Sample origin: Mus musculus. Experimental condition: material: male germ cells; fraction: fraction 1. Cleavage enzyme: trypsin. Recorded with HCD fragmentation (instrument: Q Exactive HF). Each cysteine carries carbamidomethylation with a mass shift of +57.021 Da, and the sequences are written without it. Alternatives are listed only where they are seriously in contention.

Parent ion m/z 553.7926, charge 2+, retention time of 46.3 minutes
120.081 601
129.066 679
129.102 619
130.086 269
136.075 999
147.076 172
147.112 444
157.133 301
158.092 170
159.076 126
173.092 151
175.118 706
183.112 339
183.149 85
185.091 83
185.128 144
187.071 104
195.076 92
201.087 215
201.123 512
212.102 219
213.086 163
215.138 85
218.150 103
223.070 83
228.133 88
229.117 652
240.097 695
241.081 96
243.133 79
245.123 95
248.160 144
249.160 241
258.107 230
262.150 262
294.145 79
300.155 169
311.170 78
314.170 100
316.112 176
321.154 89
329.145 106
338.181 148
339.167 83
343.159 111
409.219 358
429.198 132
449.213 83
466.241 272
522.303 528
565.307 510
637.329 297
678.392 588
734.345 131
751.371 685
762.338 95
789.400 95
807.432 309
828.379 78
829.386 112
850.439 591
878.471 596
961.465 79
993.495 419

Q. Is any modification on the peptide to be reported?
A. No modification to report.

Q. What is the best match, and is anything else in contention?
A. LDAELVQYR
Confidence in the match: 0.99
Alternatives: none

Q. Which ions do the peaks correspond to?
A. [(136.075, "imm. Y"), (175.118, "y1"), (229.117, "b2"), (878.471, "y7"), (678.392, "y5"), (201.123, "a2"), (565.307, "y4"), (993.495, "y8"), (807.432, "y6"), (466.241, "y3"), (316.112, "DAE internal"), (158.092, "y1-NH3"), (300.155, "b3"), (338.181, "y2"), (429.198, "b4"), (314.170, "AEL internal"), (321.154, "y2-NH3"), (449.213, "y3-NH3")]
Probably mixed in: EQVNDLFSR, charge 2, m/z 554.27; its peaks: b2 258.107, y2 262.150, y3 409.219, y4 522.303, y5 637.329, y6 751.371, y7 850.439